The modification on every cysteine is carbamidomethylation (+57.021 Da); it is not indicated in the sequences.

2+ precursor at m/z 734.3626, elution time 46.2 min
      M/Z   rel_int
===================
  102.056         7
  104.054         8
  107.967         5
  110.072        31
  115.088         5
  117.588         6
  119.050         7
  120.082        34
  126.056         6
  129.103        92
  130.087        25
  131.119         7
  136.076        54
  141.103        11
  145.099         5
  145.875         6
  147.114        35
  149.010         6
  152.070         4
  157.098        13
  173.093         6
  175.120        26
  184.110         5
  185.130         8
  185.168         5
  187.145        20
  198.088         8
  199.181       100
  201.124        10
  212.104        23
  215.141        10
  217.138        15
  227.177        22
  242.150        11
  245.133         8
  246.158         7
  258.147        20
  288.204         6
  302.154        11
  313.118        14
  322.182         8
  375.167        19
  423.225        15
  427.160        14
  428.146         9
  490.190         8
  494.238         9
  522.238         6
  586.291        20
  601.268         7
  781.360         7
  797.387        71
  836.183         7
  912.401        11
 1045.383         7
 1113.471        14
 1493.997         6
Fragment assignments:
  102.056 imm E
  120.082 imm F
  129.103 y1-H2O
  130.087 y1-NH3
  136.076 imm Y
  147.114 y1
  184.110 internal PN-CO
  199.181 a2
  212.104 internal PN
  227.177 b2
  242.150 internal IQ
  258.147 y2-H2O
  375.167 internal PNY
  423.225 y3
  522.238 internal PNYF
  586.291 y4
  797.387 y6
Top hit: IIQSNDPNYFEK
How sure: 99%
Calculated mass: 1466.7042 Da; Bonds covered: 5 of 11; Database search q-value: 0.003; Taxon: Kuenenia stuttgartiensis; Observed mass: 1466.711 Da; Stretches of unproven order: Q3-D6, P7-N8, F10-E11

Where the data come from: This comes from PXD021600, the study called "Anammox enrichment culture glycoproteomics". Organisms in this study: Candidatus Kuenenia stuttgartensis and Candidatus Brocadia sapporoensis. Conditions of this sample: material: enrichment culture biomass. Proteins were subjected to digestion with trypsin. Spectra were recorded on Q Exactive using HCD fragmentation.